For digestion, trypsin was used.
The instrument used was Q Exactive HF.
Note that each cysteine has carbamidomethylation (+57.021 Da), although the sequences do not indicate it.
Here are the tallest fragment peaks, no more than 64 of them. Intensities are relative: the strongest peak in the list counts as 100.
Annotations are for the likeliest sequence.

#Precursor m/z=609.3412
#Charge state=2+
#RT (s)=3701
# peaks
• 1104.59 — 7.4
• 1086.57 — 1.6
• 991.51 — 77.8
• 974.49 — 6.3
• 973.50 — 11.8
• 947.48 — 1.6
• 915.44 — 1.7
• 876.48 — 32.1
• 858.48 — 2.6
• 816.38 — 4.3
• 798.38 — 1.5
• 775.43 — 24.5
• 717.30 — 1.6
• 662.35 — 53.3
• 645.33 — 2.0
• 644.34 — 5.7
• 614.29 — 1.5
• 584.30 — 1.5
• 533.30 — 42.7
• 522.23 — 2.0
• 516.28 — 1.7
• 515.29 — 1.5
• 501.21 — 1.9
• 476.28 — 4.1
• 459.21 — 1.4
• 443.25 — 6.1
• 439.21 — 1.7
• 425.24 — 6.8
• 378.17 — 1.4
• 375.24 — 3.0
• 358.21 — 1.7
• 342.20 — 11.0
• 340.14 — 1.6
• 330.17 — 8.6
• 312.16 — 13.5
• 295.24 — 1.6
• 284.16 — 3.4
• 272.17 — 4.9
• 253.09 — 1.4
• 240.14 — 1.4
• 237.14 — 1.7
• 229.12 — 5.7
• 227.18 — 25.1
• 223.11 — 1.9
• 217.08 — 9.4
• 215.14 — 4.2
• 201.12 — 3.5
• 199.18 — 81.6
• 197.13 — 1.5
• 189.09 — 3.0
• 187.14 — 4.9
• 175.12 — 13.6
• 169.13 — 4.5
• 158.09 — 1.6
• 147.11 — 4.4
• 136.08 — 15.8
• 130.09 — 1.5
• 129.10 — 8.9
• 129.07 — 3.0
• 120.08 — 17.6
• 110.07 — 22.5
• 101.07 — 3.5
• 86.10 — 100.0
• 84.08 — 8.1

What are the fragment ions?
175.12 is y1 +R; 375.24 is y3 +SL; 476.28 is y4 +T; 533.30 is y5 +G; 662.35 is y6 +E; 775.43 is y7 +L; 876.48 is y8 +T; 991.51 is y9 +D; 1104.59 is y10 +L; 227.18 is b2 +LL; 342.20 is b3 +D; 443.25 is b4 +T; 158.09 is y1-NH3; 358.21 is y3-NH3; 515.29 is y5-H2O; 516.28 is y5-NH3; 644.34 is y6-H2O; 645.33 is y6-NH3; 973.50 is y9-H2O; 974.49 is y9-NH3; 1086.57 is y10-H2O; 425.24 is b4-H2O; 199.18 is a2; 187.14 is int. TL-CO; 189.09 is int. TS; 197.13 is int. TL-H2O; 201.12 is int. SL; 215.14 is int. TL; 217.08 is int. DT; 229.12 is int. LD; 312.16 is int. LDT-H2O; 330.17 is int. LDT; 459.21 is int. DTLE; 86.10 is L/I immonium

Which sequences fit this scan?
LLDTLEGTSLR [confident, 99%]

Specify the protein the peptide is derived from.
FAS1 domain-containing protein (DPMN_084567, A0A9D3YET0), residues 581 to 591 (other genes whose proteins hold it: 2).

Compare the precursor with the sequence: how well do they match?
Against the calculated m/z of 609.3404, the error is +1.3 ppm.